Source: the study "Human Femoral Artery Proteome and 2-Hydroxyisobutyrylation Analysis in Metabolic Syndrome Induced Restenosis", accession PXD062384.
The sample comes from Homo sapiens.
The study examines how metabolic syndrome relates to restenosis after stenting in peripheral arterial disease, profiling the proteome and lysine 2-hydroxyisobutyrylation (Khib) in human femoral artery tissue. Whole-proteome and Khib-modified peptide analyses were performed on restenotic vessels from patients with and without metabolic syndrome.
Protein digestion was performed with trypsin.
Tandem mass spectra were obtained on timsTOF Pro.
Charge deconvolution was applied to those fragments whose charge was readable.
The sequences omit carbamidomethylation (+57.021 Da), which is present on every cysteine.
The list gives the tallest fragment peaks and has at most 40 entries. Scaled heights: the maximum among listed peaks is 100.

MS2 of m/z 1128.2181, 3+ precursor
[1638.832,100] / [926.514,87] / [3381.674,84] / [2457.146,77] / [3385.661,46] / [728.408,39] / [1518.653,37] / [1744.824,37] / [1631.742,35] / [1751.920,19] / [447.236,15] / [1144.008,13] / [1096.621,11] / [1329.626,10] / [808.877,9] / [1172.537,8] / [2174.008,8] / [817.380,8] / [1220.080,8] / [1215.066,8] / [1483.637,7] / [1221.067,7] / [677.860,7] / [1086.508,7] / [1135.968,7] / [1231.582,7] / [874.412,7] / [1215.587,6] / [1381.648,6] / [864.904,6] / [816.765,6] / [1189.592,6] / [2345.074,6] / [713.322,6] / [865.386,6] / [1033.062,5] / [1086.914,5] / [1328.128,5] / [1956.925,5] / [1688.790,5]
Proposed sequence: STEGHYTVNENSQAILPCVADGIPTPAINWK, probability 0.90
Modified residues: only the fixed ones; Elemental formula: C148H228N40O49S; Theoretical neutral mass: 3381.6300 Da; Precursor error: +0.7 ppm; Bond coverage: 9 of 30; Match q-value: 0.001; Source protein: Hemicentin-1 (HMCN1, Q96RW7); Residues: 4173-4203; Organism: Homo sapiens; Residues the ladder does not order: S1-A14, P17-A20, P24-T25, P26-I28, N29-K31
Ions assigned: {"447.236": "y3", "728.408": "y6", "926.514": "y8", "1086.508": "b20^2", "1096.621": "y10", "1172.537": "b22^2", "1220.080": "b23-18^2", "1328.128": "b25^2", "1518.653": "b14", "1631.742": "b15", "1638.832": "y15", "1744.824": "b16", "1751.920": "y16", "2457.146": "b23"}